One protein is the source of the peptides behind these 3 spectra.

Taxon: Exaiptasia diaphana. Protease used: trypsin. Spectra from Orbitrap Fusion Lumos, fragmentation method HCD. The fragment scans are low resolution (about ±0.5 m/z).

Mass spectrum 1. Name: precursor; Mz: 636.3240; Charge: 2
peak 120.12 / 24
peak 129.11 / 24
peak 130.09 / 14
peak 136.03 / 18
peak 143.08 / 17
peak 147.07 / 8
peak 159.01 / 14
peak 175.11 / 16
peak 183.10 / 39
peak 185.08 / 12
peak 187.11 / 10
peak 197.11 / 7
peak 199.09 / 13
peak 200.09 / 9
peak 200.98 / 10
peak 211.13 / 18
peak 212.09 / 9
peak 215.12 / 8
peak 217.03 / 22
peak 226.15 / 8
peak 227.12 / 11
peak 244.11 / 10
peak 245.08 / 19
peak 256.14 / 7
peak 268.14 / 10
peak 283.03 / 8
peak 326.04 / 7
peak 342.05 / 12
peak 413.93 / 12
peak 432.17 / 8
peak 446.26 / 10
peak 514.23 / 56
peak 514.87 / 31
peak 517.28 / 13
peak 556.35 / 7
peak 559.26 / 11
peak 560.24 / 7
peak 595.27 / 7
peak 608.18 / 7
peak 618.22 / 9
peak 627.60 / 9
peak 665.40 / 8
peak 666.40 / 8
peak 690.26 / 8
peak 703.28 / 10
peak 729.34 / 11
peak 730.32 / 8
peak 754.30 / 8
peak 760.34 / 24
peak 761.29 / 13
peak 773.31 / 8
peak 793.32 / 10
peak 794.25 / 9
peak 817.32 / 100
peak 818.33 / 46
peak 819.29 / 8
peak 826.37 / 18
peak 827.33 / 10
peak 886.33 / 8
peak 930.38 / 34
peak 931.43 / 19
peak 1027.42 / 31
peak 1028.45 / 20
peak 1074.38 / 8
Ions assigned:
* 175.11 = y1
* 517.28 = y4
* 703.28 = y5
* 760.34 = y6
* 817.32 = y7
* 930.38 = y8
* 1027.42 = y9
* 514.23 = y9++
* 245.08 = b2
* 342.05 = b3
* 227.12 = b2-H2O
* 217.03 = a2
* 627.60 = parent-H2O++
* 159.01 = immonium W
* 761.29 = y6 isotope
* 818.33 = y7 isotope
* 931.43 = y8 isotope
* 1028.45 = y9 isotope
Suggested sequence: DEPLGGWTIQR (confident)

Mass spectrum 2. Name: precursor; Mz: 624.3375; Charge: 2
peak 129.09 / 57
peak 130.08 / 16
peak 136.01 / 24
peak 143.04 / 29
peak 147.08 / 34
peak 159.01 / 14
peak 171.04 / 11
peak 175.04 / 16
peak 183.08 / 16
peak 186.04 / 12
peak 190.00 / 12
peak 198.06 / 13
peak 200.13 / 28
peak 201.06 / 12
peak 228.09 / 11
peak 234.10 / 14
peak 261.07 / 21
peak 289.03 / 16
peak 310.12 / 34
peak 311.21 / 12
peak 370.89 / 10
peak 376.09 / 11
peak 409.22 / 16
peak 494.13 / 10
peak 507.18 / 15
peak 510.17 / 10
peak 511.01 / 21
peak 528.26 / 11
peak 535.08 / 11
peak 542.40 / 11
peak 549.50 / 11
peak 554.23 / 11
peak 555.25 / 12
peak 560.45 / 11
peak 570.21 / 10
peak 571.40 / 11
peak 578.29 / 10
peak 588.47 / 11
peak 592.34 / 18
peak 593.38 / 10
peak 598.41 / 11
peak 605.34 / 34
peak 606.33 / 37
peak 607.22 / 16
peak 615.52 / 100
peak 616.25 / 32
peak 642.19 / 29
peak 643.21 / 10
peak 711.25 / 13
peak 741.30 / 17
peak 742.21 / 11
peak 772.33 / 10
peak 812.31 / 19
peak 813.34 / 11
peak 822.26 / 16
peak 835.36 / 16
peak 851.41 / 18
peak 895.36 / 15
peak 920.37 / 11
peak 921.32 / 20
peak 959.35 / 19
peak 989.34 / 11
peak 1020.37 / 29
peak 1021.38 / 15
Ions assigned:
* 147.08 = y1
* 310.12 = y2
* 409.22 = y3
* 605.34 = y5
* 835.36 = y7
* 1020.37 = y9
* 560.45 = y10++
* 228.09 = b2
* 528.26 = b5
* 129.09 = y1-H2O
* 510.17 = b5-H2O
* 920.37 = b9-H2O
* 200.13 = a2
* 615.52 = parent-H2O++
* 616.25 = parent-NH3++
* 136.01 = immonium Y
* 1021.38 = y9 isotope
Suggested sequence: QVGKDDPVVYK (confident)

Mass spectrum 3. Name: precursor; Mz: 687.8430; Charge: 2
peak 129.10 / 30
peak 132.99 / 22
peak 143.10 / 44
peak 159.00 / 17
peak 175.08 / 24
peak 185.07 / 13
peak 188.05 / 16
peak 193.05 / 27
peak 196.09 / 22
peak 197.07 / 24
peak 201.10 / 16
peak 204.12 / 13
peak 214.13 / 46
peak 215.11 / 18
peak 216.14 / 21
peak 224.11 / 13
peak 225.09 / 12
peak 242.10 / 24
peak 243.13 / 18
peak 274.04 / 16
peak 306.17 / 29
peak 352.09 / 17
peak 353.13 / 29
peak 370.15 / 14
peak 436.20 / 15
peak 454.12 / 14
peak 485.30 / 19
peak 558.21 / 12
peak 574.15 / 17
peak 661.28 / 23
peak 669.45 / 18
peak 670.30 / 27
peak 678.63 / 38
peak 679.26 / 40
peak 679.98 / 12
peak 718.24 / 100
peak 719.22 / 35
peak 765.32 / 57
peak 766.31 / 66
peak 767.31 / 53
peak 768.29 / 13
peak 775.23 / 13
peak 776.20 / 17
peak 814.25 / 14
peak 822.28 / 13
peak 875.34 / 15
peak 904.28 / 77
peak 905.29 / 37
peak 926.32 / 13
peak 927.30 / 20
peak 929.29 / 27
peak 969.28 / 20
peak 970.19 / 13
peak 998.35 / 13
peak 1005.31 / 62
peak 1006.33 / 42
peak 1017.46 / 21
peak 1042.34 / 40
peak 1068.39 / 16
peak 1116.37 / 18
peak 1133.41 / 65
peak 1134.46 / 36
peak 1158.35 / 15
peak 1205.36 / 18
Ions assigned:
* 175.08 = y1
* 274.04 = y2
* 574.15 = y5
* 661.28 = y6
* 718.24 = y7
* 904.28 = y8
* 1005.31 = y9
* 1133.41 = y10
* 242.10 = b2
* 370.15 = b3
* 1116.37 = y10-NH3
* 224.11 = b2-H2O
* 352.09 = b3-H2O
* 353.13 = b3-NH3
* 454.12 = b4-NH3
* 214.13 = a2
* 678.63 = parent-H2O++
* 159.00 = immonium W
* 719.22 = y7 isotope
* 905.29 = y8 isotope
* 1006.33 = y9 isotope
* 1134.46 = y10 isotope
Suggested sequence: QIQTWGSGNEVR (confident)

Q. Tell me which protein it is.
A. Lamin (A0A913XHC1).

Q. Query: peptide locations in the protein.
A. DEPLGGWTIQR (461-471), QVGKDDPVVYK (472-482), QIQTWGSGNEVR (516-527).

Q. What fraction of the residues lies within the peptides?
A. 34 of the 574 residues, or 6%.